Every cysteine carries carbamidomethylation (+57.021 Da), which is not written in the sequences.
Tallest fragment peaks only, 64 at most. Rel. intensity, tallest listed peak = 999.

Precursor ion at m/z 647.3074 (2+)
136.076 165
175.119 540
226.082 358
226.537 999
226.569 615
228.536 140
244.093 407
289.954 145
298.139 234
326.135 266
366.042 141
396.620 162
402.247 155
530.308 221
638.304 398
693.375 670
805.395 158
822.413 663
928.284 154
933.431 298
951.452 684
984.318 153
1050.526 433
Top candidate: QDVEEYQNLR (confident, 99%)
Modifications: none
Chemical formula: C54H84N16O21
Theoretical neutral mass: 1292.5997 Da
Precursor mass error: +0.4 ppm
Bond coverage: 7 of 9
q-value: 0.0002
Neutral mass: 1292.600 Da
Marked peaks:
175.119  y1
402.247  y3
530.308  y4
693.375  y5
822.413  y6
951.452  y7
1050.526  y8
244.093  b2
805.395  y6-NH3
226.082  b2-H2O
326.135  b3-NH3
638.304  parent-H2O^2
136.076  imm Y

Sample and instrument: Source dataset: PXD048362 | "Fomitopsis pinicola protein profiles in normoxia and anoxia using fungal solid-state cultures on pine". The sample analysed here came from Fomitopsis pinicola. The sample was digested using trypsin. Instrument: Orbitrap Exploris 480.